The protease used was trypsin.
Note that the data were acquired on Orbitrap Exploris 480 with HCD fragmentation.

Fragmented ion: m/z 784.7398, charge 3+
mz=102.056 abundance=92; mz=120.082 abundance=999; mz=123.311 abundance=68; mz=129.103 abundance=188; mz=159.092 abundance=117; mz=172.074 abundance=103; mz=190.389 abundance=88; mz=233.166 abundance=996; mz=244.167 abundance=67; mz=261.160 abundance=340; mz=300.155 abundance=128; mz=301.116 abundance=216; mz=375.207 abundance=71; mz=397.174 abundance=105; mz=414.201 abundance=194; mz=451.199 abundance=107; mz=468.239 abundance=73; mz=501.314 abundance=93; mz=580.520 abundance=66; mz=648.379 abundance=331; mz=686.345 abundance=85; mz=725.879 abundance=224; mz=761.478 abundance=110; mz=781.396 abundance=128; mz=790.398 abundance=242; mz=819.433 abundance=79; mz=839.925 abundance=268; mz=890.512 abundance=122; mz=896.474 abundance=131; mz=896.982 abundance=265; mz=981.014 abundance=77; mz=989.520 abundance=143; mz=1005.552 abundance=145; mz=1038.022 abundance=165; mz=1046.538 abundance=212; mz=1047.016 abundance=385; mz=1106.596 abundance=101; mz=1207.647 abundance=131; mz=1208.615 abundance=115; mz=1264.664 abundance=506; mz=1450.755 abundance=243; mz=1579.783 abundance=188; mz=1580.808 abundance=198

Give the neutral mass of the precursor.
The m/z less the proton mass (1.00728), all multiplied by 3, is 2351.198 Da.

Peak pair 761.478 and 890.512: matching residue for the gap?
The spacing comes out at 129.034. That corresponds to glutamate (E), residue mass 129.043.

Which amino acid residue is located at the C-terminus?
Lysine (K)

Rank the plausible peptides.
FLNGELVEWGTTDEIFTRPK
Conf.: 99%

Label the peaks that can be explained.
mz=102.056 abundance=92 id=imm E; mz=120.082 abundance=999 id=imm F; mz=123.311 abundance=68 id=?; mz=129.103 abundance=188 id=y1-H2O; mz=159.092 abundance=117 id=imm W; mz=172.074 abundance=103 id=internal NG; mz=190.389 abundance=88 id=?; mz=233.166 abundance=996 id=a2; mz=244.167 abundance=67 id=y2; mz=261.160 abundance=340 id=b2; mz=300.155 abundance=128 id=?; mz=301.116 abundance=216 id=internal NGE; mz=375.207 abundance=71 id=b3; mz=397.174 abundance=105 id=?; mz=414.201 abundance=194 id=internal LNGE; mz=451.199 abundance=107 id=?; mz=468.239 abundance=73 id=?; mz=501.314 abundance=93 id=y4; mz=580.520 abundance=66 id=?; mz=648.379 abundance=331 id=y5; mz=686.345 abundance=85 id=?; mz=725.879 abundance=224 id=y12++; mz=761.478 abundance=110 id=y6; mz=781.396 abundance=128 id=y13-H2O++; mz=790.398 abundance=242 id=y13++; mz=819.433 abundance=79 id=?; mz=839.925 abundance=268 id=y14++; mz=890.512 abundance=122 id=y7; mz=896.474 abundance=131 id=y15++; mz=896.982 abundance=265 id=y15++ isotope; mz=981.014 abundance=77 id=y17-NH3++; mz=989.520 abundance=143 id=y17++; mz=1005.552 abundance=145 id=y8; mz=1038.022 abundance=165 id=y18-NH3++; mz=1046.538 abundance=212 id=y18++; mz=1047.016 abundance=385 id=?; mz=1106.596 abundance=101 id=y9; mz=1207.647 abundance=131 id=y10; mz=1208.615 abundance=115 id=?; mz=1264.664 abundance=506 id=y11; mz=1450.755 abundance=243 id=y12; mz=1579.783 abundance=188 id=y13; mz=1580.808 abundance=198 id=?

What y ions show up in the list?
y2, y4, y5, y6, y7, y8, y9, y10, y11, y12, y13, y14, y15, y17 and y18.

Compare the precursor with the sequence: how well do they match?
The calculated m/z comes out at 784.7339, for an error of +7.6 ppm.